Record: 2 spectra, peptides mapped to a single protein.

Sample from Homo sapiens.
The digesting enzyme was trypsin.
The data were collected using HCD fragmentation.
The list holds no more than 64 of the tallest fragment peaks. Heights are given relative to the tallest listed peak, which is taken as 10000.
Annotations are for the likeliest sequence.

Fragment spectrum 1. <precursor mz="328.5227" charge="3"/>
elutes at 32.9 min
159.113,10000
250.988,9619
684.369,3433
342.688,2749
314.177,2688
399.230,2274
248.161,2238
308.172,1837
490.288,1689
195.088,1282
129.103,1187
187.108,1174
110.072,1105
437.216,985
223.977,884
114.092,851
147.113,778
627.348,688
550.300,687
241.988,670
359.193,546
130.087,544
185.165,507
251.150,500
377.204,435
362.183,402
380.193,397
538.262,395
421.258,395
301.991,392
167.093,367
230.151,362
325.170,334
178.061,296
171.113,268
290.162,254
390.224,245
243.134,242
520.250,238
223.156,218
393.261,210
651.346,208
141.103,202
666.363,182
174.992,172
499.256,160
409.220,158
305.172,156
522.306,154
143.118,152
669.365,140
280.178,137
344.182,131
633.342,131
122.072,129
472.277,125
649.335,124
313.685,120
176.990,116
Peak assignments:
| m/z | ion |
|---|---|
| 147.113 | y1 +K |
| 248.161 | y2 +T |
| 377.204 | y3 +Q[+0.9840] |
| 490.288 | y4 +L |
| 627.348 | y5 +H |
| 314.177 | y5++ |
| 684.369 | y6 +G |
| 342.688 | y6++ |
| 399.230 | y7++ +I |
| 187.108 | b2 +SV |
| 129.103 | y1-H2O |
| 130.087 | y1-NH3 |
| 230.151 | y2-H2O |
| 359.193 | y3-H2O |
| 472.277 | y4-H2O |
| 305.172 | y5-H2O++ |
| 666.363 | y6-H2O |
| 390.224 | y7-H2O++ |
| 159.113 | a2 |
| 143.118 | IG-CO internal |
| 167.093 | GH-CO internal |
| 171.113 | IG internal |
| 195.088 | GH internal |
| 223.156 | HL-CO internal |
| 243.134 | LQ[+0.9840] internal |
| 251.150 | HL internal |
| 308.172 | IGH internal |
| 344.182 | LQ[+0.9840]T internal |
| 380.193 | HLQ[+0.9840] internal |
| 421.258 | IGHL internal |
| 437.216 | GHLQ[+0.9840] internal |
| 110.072 | imm H |
Sequence: SVIGHLQ[+0.9840]TK
Conf.: near certain

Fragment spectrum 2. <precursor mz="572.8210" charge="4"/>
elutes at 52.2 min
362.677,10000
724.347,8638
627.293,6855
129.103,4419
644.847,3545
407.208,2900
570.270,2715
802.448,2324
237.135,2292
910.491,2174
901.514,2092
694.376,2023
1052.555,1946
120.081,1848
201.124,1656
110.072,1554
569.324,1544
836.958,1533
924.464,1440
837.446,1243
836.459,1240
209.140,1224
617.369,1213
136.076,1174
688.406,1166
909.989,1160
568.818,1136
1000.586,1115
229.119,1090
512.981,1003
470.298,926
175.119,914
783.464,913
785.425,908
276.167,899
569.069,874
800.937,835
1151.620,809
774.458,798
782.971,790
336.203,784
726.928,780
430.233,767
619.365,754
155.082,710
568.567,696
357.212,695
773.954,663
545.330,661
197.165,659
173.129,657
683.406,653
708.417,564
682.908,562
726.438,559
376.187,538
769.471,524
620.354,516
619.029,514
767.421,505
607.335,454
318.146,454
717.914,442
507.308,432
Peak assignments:
| m/z | ion |
|---|---|
| 175.119 | y1 +R |
| 276.167 | y2 +T |
| 407.208 | y3 +M |
| 570.270 | y4 +Y |
| 627.293 | y5 +G |
| 724.347 | y6 +P |
| 362.677 | y6++ |
| 924.464 | y8 +SL |
| 1052.555 | y9 +K |
| 1151.620 | y10 +V |
| 644.847 | y11++ +H |
| 430.233 | y11+++ |
| 694.376 | y12++ +V |
| 800.937 | y14++ +NV |
| 836.459 | y15++ +A |
| 909.989 | y16++ +F |
| 357.212 | b3 +KLD |
| 470.298 | b4 +L |
| 617.369 | b5 +F |
| 688.406 | b6 +A |
| 802.448 | b7 +N |
| 901.514 | b8 +V |
| 1000.586 | b9 +V |
| 569.324 | b10++ +H |
| 682.908 | b12++ +VK |
| 782.971 | b14++ +SL |
| 785.425 | b7-NH3 |
| 717.914 | b13-NH3++ |
| 773.954 | b14-H2O++ |
| 774.458 | b14-NH3++ |
| 568.567 | precursor-NH3++++ |
| 155.082 | PG internal |
| 173.129 | SL-CO internal |
| 201.124 | SL internal |
| 209.140 | VH-CO internal |
| 229.119 | LD internal |
| 237.135 | VH internal |
| 318.146 | PGY internal |
| 336.203 | VVH internal |
| 376.187 | DLF internal |
| 110.072 | imm H |
| 120.081 | imm F |
| 136.076 | imm Y |
| 568.818 | precursor-NH3++++ iso1 |
| 569.069 | precursor-NH3++++ iso2 |
| 683.406 | b12++ iso1 |
| 836.958 | y15++ iso1 |
| 910.491 | y16++ iso1 |
Sequence: KLDLFANVVHVKSLPGYMTR
Conf.: near certain

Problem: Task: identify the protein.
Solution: Isocitrate dehydrogenase [NAD] subunit beta, mitochondrial (IDH3B, O43837).

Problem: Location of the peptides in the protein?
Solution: KLDLFANVVHVKSLPGYMTR (135-154), SVIGHLQTK (375-383).

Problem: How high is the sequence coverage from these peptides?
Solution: Coverage 8% (29/385 residues).